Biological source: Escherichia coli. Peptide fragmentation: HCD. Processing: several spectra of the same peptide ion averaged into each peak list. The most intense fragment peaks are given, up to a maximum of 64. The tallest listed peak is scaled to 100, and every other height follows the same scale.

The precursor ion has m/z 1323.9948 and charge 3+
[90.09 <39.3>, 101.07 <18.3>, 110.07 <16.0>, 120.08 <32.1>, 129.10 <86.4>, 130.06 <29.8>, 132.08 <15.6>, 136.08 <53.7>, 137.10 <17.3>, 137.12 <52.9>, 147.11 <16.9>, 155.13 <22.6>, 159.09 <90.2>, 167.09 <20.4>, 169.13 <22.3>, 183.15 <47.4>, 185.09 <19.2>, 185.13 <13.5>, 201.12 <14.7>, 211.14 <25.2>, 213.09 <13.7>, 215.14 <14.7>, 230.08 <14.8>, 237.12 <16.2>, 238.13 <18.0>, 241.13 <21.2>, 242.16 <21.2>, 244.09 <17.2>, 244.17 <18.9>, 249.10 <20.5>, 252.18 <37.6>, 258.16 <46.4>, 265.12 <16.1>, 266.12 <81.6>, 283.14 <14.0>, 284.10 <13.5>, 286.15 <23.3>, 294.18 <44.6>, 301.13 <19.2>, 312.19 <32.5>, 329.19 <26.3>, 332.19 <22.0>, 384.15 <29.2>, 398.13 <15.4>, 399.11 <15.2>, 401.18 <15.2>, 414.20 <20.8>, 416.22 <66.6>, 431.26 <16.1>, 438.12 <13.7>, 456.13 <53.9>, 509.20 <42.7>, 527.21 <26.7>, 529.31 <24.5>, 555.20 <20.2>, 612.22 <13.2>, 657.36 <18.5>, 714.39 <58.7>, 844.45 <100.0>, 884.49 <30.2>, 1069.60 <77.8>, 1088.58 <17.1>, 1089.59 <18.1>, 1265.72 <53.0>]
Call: WVDPSFDQSKYDSIVWNPITYYPVPKPSTQVGQK 0.60; or something unlisted 0.40
Matched peaks: 844.45 (y8); 159.09 (immonium W); 129.10 (y1-H2O); 1069.60 (y10); 136.08 (immonium Y); 1265.72 (y12); 258.16 (a2); 294.18 (int(PVP)); 312.19 (int(PIT)); 120.08 (immonium F); 286.15 (b2); 332.19 (y3); 414.20 (int(PSTQ)); 101.07 (immonium Q); 147.11 (y1); 431.26 (y4); 401.18 (b3)